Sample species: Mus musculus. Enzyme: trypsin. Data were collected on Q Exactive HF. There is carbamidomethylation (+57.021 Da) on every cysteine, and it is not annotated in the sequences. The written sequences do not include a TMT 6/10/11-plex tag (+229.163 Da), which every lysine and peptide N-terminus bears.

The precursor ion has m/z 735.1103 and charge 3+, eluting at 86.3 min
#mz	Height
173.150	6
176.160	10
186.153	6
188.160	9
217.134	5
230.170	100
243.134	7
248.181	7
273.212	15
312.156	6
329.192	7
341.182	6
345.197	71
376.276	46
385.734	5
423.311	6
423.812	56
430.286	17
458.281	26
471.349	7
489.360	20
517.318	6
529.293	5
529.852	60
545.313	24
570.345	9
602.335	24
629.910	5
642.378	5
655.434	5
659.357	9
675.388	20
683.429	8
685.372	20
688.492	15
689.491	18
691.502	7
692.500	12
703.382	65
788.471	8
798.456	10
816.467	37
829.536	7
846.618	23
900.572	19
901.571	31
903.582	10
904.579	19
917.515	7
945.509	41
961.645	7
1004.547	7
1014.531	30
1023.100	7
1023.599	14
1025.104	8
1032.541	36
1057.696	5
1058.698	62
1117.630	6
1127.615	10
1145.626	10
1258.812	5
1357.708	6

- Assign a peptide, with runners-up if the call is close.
  DLSGTLESIPDKLK (99%)

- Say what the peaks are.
  tag ion (230.170), b1 (345.197), b5 (703.382), y5 (1058.698), y5++ (529.852), y3++ (423.812), y1 (376.276), b7 (945.509), b6 (816.467), b8 (1032.541), b8-H2O (1014.531), b2 (458.281), b3 (545.313), b4 (602.335), y3 (846.618), y2 (489.360), b5-H2O (685.372), a5 (675.388), a2 (430.286), b9-H2O (1127.615), b9 (1145.626), b6-H2O (798.456), internal-PDK (570.345), a6 (788.471), internal-IPDK (683.429), internal-LE (243.134), y4 (961.645), a7 (917.515), a8 (1004.547), y2-H2O (471.349), a9 (1117.630), a3 (517.318), b11 (1357.708), y7++ (629.910), y7 (1258.812)

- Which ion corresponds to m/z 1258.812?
  The annotation at m/z 1258.812 is y7, which stands for the last 7 residues (SIPDKLK), charge 1+.

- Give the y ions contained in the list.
  y1, y2, y3, y4, y5 and y7.

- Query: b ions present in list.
  b1, b2, b3, b4, b5, b6, b7, b8, b9 and b11.

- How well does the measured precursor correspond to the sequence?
  Compared with the calculated m/z (735.1099), the error amounts to +0.5 ppm.